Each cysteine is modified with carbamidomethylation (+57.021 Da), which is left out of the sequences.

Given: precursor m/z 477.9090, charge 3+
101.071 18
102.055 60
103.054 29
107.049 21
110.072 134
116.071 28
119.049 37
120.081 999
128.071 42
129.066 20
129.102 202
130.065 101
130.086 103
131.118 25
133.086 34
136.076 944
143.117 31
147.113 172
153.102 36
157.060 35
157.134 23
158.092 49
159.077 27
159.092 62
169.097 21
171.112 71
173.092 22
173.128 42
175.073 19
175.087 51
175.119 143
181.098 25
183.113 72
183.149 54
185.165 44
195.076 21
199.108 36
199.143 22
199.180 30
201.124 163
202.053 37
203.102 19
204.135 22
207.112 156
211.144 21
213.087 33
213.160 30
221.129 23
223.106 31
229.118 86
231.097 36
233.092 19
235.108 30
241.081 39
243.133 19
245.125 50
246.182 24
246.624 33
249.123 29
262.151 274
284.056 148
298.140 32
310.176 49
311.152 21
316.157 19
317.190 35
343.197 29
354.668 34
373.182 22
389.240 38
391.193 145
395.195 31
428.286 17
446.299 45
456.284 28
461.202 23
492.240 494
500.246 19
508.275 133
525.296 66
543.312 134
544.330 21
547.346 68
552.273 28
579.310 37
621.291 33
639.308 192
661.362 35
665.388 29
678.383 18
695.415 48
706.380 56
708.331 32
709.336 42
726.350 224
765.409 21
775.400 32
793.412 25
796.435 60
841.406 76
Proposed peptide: KVDLSYSFTESR
ID confidence: confident
Lower-ranked matches: -
Modifications: none | Calculated mass: 1430.7042 Da | Precursor mass error: +0.7 ppm | Share of listed intensity explained: 63% | Source protein: Basement membrane-specific heparan sulfate proteoglycan core protein isoform X1 (hspg2, A0A8M9PWV8) | Taxon: Danio rerio
Assignments: E immonium = 102.055, F immonium = 120.081, Y immonium = 136.076, y1-NH3 = 158.092, int(LS-CO) = 173.128, y1 = 175.119, int(LS-H2O) = 183.113, int(LS) = 201.124, int(TE-CO) = 203.102, int(SF-CO) = 207.112, b2-NH3 = 211.144, int(TE-H2O) = 213.087, int(FT-CO) = 221.129, int(DL) = 229.118, int(TE) = 231.097, int(SF) = 235.108, y2-NH3 = 245.125, y4^2+ = 246.624, int(FT) = 249.123, y2 = 262.151, y5-H2O^2+ = 311.152, b3 = 343.197, y6-H2O^2+ = 354.668, y3-H2O = 373.182, y3 = 391.193, a4 = 428.286, b4 = 456.284, y4 = 492.240, b5-H2O = 525.296, b5 = 543.312, y5-H2O = 621.291, y5 = 639.308, a6 = 678.383, b6 = 706.380, y6-H2O = 708.331, y6 = 726.350, a7 = 765.409, b7-H2O = 775.400, b7 = 793.412

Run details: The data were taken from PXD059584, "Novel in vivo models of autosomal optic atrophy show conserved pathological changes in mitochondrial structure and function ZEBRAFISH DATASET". The sample was prepared from Danio rerio. Experimental condition: material: larval heads. Enzyme: trypsin. Instrument | Q Exactive. Fragment peaks have been charge-reduced to 1+ wherever their charge could be determined.